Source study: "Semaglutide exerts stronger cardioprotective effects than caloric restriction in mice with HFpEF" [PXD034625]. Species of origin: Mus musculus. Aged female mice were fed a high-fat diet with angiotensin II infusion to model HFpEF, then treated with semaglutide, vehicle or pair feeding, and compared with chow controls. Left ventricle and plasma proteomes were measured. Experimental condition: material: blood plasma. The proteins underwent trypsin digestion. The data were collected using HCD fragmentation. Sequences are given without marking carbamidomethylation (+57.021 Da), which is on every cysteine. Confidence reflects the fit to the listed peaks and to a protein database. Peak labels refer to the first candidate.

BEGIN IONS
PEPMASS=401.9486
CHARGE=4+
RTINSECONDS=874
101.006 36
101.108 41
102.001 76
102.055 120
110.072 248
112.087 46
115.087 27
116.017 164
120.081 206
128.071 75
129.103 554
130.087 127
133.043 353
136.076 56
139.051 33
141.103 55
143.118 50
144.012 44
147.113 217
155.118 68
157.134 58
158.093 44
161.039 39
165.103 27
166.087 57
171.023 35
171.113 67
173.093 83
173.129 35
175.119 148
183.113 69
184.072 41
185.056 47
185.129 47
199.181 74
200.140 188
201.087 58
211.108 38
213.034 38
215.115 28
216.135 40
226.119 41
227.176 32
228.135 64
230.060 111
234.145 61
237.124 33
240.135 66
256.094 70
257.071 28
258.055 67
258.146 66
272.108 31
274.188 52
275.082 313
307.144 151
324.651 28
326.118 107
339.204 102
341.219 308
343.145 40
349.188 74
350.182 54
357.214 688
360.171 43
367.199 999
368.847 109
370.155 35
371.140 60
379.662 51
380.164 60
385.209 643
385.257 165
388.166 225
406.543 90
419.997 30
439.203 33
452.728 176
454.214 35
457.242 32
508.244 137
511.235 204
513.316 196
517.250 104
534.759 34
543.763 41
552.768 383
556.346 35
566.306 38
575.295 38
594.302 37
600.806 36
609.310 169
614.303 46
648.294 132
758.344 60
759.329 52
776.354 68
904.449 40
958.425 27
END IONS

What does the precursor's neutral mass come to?
M = (m/z − 1.00728) × 4 = 1603.765 Da.

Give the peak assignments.
y1 +K 147.113
y2 +C 307.144
y3 +F 454.214
y4 +G 511.235
y5 +H 648.294
y5++ 324.651
y6 +Q 776.354
y7 +K 904.449
y7++ 452.728
y8++ +E 517.250
y9++ +A 552.768
y9+++ 368.847
y10++ +L 609.310
y10+++ 406.543
b2 +CN 275.082
b3 +L 388.166
y1-H2O 129.103
y1-NH3 130.087
y6-NH3 759.329
y6-NH3++ 380.164
y8-H2O++ 508.244
y9-H2O++ 543.763
b2-H2O 257.071
b2-NH3 258.055
b3-H2O 370.155
b3-NH3 371.140
a1 133.043
a3 360.171
int(NLL) 341.219
int(AEKQ) 457.242
immonium K 101.108
immonium E 102.055
immonium H 110.072
immonium F 120.081

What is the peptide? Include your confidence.
CNLLAEKQHGFCK
Match probability: 0.99

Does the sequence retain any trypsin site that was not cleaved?
Total missed: 1 (after K7).

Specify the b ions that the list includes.
b2 and b3.

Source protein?
Alpha-2-HS-glycoprotein (Ahsg, P29699), residues 219 to 231.